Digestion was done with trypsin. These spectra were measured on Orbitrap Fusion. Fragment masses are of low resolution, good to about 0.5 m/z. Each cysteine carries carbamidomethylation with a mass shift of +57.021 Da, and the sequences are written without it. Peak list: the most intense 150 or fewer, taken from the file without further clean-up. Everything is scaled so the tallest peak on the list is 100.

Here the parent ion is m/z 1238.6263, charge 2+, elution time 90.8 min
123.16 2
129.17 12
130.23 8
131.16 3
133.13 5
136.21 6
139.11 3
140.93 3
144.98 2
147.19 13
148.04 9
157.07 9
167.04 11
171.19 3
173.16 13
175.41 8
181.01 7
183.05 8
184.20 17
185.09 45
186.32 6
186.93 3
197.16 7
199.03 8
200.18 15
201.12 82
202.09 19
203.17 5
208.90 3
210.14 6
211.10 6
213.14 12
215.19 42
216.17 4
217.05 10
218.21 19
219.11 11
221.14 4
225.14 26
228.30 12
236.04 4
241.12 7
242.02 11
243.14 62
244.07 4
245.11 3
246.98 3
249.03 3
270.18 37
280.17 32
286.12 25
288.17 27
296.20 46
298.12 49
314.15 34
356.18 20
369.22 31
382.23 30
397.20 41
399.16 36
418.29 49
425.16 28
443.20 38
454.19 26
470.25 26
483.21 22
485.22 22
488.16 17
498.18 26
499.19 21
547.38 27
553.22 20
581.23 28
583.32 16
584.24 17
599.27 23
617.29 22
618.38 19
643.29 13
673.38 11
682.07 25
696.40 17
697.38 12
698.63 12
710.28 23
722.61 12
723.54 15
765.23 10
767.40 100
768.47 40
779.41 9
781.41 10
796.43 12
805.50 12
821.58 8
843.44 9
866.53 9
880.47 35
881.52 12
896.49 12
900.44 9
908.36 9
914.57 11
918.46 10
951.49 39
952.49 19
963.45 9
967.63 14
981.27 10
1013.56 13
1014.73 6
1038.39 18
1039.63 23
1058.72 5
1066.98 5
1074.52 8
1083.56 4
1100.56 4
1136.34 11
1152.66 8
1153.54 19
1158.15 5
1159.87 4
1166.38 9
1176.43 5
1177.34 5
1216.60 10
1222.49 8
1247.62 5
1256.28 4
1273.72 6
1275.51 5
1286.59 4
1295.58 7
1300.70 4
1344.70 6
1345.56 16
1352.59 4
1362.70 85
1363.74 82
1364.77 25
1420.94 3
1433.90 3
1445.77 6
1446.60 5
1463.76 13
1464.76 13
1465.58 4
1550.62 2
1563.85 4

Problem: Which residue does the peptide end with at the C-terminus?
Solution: K, that is, lysine.

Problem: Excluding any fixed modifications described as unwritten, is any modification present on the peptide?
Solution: No.

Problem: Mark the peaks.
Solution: y1 at 147.19, y2 at 218.21, y4 at 418.29, y5 at 547.38, y6 at 710.28, y7 at 767.40, y8 at 880.47, y9 at 951.49, y10 at 1038.39, y11 at 1152.66, y13 at 1362.70, y13++ at 682.07, y14 at 1463.76, b2 at 243.14, b3 at 314.15, b4 at 443.20, b6 at 617.29, b9 at 914.57, b10 at 1013.56, y1-H2O at 129.17, y2-H2O at 200.18, y2-NH3 at 201.12, y12-H2O at 1247.62, y13-H2O at 1344.70, y14-H2O at 1445.77, b2-H2O at 225.14, b3-H2O at 296.20, b4-H2O at 425.16, b6-H2O at 599.27, b7-H2O at 696.40, b9-H2O at 896.49, a2 at 215.19, a3 at 286.12, immonium Y at 136.21, y7 isotope at 768.47, y8 isotope at 881.52, y9 isotope at 952.49, b10 isotope at 1014.73, y13 isotope at 1363.74, y14-H2O isotope at 1446.60, y14 isotope at 1464.76

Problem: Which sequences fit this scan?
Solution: ELAESSPSIVTPLNSAIGYEEAAK (very high)